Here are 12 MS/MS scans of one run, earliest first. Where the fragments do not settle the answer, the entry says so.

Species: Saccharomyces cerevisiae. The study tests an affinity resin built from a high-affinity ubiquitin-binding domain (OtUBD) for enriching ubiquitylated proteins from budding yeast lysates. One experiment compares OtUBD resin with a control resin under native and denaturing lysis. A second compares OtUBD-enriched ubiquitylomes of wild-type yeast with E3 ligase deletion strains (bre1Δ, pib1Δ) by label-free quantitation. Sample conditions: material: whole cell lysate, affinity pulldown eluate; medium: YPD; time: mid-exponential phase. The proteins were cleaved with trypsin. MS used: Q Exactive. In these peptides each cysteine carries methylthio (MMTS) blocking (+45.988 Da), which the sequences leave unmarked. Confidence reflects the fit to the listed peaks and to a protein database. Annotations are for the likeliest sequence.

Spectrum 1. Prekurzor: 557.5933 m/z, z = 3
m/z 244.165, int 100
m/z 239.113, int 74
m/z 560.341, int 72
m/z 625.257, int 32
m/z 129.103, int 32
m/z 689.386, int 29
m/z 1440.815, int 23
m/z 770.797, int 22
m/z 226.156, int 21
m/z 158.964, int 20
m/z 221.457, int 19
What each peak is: 244.165 -> y2, 560.341 -> y5, 689.386 -> y6, 239.113 -> b2, 625.257 -> b6, 129.103 -> y1-H2O, 226.156 -> y2-H2O
Interpretation: THDVGDEGGNESTKPK [high, 90%]

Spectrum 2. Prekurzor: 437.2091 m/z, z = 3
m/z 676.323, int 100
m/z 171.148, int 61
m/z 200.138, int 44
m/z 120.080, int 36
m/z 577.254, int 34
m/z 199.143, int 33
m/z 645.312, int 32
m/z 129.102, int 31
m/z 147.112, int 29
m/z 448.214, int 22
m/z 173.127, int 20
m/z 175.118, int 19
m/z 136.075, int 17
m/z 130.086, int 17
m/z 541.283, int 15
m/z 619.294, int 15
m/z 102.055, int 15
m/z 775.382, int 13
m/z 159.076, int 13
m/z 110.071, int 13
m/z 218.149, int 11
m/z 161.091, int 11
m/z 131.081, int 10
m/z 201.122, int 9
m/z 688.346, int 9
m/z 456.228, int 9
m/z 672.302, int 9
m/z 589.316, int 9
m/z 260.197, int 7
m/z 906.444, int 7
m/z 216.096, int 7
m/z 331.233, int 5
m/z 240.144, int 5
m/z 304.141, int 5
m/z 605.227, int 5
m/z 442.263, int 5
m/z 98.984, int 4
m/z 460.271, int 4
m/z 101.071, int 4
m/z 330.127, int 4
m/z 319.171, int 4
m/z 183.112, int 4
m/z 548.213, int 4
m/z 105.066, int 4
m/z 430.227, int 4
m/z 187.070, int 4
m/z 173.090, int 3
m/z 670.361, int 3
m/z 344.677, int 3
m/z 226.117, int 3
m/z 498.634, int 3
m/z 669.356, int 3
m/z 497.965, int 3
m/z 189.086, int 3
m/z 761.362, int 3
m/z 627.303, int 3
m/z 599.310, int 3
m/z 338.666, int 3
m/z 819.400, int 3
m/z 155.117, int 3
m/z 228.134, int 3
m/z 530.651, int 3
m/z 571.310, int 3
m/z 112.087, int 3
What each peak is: 175.118 -> y1, 456.228 -> y4, 619.294 -> y5, 819.400 -> y7, 906.444 -> y8, 189.086 -> b2, 161.091 -> a2, 101.071 -> immonium Q, 110.071 -> immonium H, 112.087 -> immonium R-NH3, 136.075 -> immonium Y
Interpretation: TSSQSSIYGHSR [high, 90%]
Probably co-isolated: RM[Oxidation]EDGDEEALK [z=3] - 147.112 -> y1, 260.197 -> y2, 304.141 -> b2, 331.233 -> y3, 460.271 -> y4, 548.213 -> b4, 589.316 -> y5, 761.362 -> y7

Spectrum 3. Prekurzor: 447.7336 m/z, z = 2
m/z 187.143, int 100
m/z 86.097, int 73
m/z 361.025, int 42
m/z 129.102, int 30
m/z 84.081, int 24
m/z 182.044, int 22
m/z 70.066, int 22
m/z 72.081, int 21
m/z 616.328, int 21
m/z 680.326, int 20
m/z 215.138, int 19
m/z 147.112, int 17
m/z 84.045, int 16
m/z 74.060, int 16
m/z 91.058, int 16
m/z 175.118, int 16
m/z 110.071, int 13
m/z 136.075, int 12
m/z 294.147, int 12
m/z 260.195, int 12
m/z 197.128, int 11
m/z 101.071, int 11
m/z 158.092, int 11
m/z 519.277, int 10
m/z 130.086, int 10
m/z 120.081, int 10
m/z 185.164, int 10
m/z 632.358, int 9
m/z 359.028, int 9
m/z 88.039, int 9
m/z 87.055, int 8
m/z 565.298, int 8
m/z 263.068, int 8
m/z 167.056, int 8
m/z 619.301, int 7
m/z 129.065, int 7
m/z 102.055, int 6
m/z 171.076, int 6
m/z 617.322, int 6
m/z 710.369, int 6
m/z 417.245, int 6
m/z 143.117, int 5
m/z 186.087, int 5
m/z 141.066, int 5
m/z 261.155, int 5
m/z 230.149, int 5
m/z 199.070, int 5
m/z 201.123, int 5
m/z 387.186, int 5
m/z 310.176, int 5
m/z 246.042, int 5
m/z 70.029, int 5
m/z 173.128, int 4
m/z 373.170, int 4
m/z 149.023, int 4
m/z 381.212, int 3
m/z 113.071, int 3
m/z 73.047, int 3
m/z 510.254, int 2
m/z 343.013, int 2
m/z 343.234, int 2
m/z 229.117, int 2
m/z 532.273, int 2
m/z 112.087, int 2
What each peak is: 147.112 -> y1, 294.147 -> y2, 565.298 -> y5, 680.326 -> y6, 215.138 -> b2, 129.102 -> y1-H2O, 130.086 -> y1-NH3, 230.149 -> y2-CH4SO, 343.234 -> y3-CH4SO, 616.328 -> y6-CH4SO, 197.128 -> b2-H2O, 74.060 -> a1, 187.143 -> a2, 387.186 -> int. LDSA, 84.081 -> immonium K-NH3, 86.097 -> immonium L/I, 88.039 -> immonium D
Interpretation: TLDSALM[Oxidation]K [low, 50%]; or TIDSALM[Oxidation]K [low, 50%]
I/L variants: identical fragment masses.

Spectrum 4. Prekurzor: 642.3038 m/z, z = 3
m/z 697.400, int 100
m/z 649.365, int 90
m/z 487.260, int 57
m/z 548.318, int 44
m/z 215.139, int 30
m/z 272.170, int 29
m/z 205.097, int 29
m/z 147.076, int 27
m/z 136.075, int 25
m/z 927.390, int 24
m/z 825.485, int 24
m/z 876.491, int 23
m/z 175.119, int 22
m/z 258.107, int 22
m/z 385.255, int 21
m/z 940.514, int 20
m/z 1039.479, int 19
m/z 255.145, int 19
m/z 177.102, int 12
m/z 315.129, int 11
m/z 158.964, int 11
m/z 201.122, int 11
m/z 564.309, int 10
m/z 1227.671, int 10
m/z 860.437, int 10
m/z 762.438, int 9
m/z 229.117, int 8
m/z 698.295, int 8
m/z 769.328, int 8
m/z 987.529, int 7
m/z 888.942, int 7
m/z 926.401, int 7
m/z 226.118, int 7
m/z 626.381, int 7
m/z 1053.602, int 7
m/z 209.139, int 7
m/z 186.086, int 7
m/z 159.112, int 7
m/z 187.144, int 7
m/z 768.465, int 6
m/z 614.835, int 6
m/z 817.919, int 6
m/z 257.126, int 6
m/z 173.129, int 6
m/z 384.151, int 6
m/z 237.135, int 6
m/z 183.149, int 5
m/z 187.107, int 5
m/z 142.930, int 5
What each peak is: 175.119 -> y1, 272.170 -> y2, 385.255 -> y3, 548.318 -> y4, 649.365 -> y5, 876.491 -> y7, 229.117 -> b2, 255.145 -> y2-NH3, 987.529 -> y8-NH3, 201.122 -> a2, 257.126 -> int. GAQ, 136.075 -> immonium Y
Interpretation: IDTDNM[Oxidation]SGAQNLTYIPR [high, 90%]

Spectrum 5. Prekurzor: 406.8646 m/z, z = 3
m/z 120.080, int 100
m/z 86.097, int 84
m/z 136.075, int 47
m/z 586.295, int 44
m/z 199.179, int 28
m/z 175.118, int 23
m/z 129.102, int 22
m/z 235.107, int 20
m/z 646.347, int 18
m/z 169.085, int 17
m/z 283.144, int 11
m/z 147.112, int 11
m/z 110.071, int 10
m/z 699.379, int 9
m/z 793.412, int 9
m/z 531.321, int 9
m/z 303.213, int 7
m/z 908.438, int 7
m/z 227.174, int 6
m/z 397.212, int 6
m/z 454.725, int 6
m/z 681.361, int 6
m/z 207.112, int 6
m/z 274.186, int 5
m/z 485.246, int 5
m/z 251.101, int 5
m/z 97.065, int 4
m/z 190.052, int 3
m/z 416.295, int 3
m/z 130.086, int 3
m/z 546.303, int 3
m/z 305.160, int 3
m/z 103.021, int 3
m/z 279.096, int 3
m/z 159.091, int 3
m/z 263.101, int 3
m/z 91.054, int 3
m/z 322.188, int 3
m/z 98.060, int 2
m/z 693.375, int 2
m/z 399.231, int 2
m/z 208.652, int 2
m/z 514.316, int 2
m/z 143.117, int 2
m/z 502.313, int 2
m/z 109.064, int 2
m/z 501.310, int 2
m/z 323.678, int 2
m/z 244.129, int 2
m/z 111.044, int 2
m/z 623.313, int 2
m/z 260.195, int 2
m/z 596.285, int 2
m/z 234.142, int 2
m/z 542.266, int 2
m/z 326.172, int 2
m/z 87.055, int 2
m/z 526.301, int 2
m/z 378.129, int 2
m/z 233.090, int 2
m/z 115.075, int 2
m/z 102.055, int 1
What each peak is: 175.118 -> y1, 303.213 -> y2, 416.295 -> y3, 208.652 -> y3++, 531.321 -> y4, 646.347 -> y5, 323.678 -> y5++, 793.412 -> y6, 397.212 -> y6++, 908.438 -> y7, 454.725 -> y7++, 283.144 -> a2, 235.107 -> int. DF-CO, 251.101 -> int. YD-CO, 263.101 -> int. DF, 279.096 -> int. YD, 378.129 -> int. DFD, 86.097 -> immonium L/I, 120.080 -> immonium F, 136.075 -> immonium Y
Interpretation: FYDFDDIKR [very high, 99%]

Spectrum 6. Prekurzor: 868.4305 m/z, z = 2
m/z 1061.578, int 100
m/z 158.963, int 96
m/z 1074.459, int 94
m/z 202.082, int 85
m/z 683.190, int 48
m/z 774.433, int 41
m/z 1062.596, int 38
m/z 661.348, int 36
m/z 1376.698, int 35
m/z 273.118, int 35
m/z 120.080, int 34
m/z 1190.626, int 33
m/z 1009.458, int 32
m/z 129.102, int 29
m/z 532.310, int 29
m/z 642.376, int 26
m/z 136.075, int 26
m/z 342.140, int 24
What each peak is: 532.310 -> y5, 661.348 -> y6, 774.433 -> y7, 1061.578 -> y10, 1190.626 -> y11, 1376.698 -> y12, 202.082 -> b2, 273.118 -> b3, 129.102 -> y1-H2O, 342.140 -> b4-H2O
Interpretation: SNASWESSIIEGQLSK [very high, 99%]

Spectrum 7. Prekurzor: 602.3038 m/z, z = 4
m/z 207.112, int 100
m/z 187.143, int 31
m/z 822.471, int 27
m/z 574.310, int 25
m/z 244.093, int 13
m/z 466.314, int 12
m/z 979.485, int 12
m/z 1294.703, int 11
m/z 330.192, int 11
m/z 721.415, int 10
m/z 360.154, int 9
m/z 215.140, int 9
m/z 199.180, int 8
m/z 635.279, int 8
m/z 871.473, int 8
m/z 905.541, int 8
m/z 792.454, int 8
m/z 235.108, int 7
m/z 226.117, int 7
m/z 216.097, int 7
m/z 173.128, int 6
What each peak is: 721.415 -> y6, 792.454 -> y7, 905.541 -> y8, 1294.703 -> y11, 235.108 -> b2, 207.112 -> a2, 216.097 -> int. NE-CO, 244.093 -> int. NE
Interpretation: SFNEDYLDKPYELAIKDFAK [high, 90%]

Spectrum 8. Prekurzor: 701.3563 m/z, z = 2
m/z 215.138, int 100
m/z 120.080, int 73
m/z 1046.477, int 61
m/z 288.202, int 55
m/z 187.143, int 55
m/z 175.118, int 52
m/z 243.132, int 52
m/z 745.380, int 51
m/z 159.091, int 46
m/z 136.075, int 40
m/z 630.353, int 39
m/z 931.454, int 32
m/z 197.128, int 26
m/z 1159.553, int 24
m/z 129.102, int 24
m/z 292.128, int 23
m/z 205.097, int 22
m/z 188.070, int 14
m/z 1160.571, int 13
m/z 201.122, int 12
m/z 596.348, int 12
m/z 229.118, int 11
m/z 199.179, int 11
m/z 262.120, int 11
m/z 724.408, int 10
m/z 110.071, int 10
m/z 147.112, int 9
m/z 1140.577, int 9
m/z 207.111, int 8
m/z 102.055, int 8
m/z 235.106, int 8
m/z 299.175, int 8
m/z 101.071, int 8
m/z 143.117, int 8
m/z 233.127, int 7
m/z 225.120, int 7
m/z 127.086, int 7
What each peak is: 175.118 -> y1, 288.202 -> y2, 630.353 -> y5, 745.380 -> y6, 931.454 -> y7, 1046.477 -> y8, 1159.553 -> y9, 243.132 -> b2, 225.120 -> b2-H2O, 102.055 -> a1, 215.138 -> a2, 201.122 -> int. LD-CO, 229.118 -> int. LD, 159.091 -> immonium W
Interpretation: ELLDWDLNDIR [very high, 99%]

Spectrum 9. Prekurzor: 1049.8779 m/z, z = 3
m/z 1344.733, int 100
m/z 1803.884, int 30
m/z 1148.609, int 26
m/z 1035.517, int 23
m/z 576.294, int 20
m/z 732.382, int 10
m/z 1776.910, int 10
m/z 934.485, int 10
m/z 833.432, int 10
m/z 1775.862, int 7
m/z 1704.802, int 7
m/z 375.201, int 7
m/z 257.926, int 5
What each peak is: 576.294 -> y6, 732.382 -> y8, 833.432 -> y9, 934.485 -> y10, 1035.517 -> y11, 1148.609 -> y12, 1344.733 -> y14, 375.201 -> b4, 1704.802 -> b16, 1803.884 -> b17
Interpretation: GGFICVQQRPSIETAAVPVITTTGVGLDSGK [high, 90%]

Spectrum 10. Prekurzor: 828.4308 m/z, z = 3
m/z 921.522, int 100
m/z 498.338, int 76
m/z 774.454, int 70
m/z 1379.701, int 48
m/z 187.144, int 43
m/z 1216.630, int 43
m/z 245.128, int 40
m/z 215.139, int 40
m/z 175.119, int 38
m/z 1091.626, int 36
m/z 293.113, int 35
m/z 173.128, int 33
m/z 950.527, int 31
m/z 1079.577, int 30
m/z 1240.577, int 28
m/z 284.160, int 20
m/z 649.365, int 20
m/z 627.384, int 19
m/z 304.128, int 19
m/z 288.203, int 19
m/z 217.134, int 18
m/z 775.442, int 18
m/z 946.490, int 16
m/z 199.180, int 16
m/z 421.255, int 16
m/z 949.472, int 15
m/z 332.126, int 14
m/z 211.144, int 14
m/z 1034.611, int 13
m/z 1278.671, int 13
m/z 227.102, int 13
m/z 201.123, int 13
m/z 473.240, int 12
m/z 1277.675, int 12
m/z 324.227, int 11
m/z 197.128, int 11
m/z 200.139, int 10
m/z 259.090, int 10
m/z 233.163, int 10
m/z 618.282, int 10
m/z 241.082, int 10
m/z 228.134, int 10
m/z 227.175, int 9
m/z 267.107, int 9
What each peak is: 175.119 -> y1, 288.203 -> y2, 498.338 -> y4, 627.384 -> y5, 774.454 -> y6, 921.522 -> y7, 1034.611 -> y8, 1091.626 -> y9, 215.139 -> b2, 197.128 -> b2-H2O, 187.144 -> a2, 199.180 -> int. II-CO, 211.144 -> int. PI, 217.134 -> int. PF-CO, 227.102 -> int. EP, 227.175 -> int. II, 245.128 -> int. PF, 324.227 -> int. PII, 473.240 -> int. PFID
Interpretation: LTPFIDSSSTTNQGLFFEPIIR [high, 90%]

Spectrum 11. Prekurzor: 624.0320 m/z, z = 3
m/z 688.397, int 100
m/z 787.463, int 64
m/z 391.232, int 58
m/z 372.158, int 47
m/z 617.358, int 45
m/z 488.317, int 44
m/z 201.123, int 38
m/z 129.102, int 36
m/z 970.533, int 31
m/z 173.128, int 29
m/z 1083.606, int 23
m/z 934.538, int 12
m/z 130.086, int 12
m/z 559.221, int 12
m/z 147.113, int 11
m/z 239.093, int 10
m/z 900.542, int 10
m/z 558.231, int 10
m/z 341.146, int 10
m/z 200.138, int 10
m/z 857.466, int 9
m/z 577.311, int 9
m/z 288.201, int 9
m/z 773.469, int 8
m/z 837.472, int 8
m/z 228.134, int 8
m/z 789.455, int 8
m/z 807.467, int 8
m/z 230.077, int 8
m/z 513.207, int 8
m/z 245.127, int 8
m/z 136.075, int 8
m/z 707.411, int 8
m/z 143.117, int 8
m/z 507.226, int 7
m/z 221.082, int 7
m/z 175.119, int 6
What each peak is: 175.119 -> y1, 288.201 -> y2, 488.317 -> y4, 617.358 -> y5, 688.397 -> y6, 787.463 -> y7, 900.542 -> y8, 200.138 -> b2, 970.533 -> b9, 1083.606 -> b10, 173.128 -> int. TV-CO, 201.123 -> int. TV, 228.134 -> int. NI, 245.127 -> int. FP, 341.146 -> int. PEN
Interpretation: AKFPENIGLLVAETVLR [very high, 99%]

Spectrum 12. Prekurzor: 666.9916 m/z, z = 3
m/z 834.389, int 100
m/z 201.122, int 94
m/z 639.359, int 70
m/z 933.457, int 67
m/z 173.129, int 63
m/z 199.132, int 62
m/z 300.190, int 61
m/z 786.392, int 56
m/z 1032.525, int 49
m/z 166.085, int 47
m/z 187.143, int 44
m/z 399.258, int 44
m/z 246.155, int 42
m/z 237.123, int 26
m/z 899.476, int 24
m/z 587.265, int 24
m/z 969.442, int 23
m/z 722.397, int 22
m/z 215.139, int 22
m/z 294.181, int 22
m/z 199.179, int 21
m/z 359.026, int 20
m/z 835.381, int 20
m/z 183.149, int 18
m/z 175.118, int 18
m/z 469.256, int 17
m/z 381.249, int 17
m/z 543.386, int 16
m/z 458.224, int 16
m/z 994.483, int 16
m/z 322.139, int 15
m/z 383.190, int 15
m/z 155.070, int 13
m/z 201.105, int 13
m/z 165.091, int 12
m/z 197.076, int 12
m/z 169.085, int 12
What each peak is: 175.118 -> y1, 469.256 -> y3, 639.359 -> y5, 786.392 -> y6, 899.476 -> y7, 458.224 -> b5, 587.265 -> b6, 969.442 -> b10, 722.397 -> y6-CH4SO, 383.190 -> int. PVAD
Interpretation: SPSSVEPVADMLM[Oxidation]GLFFR [high, 90%]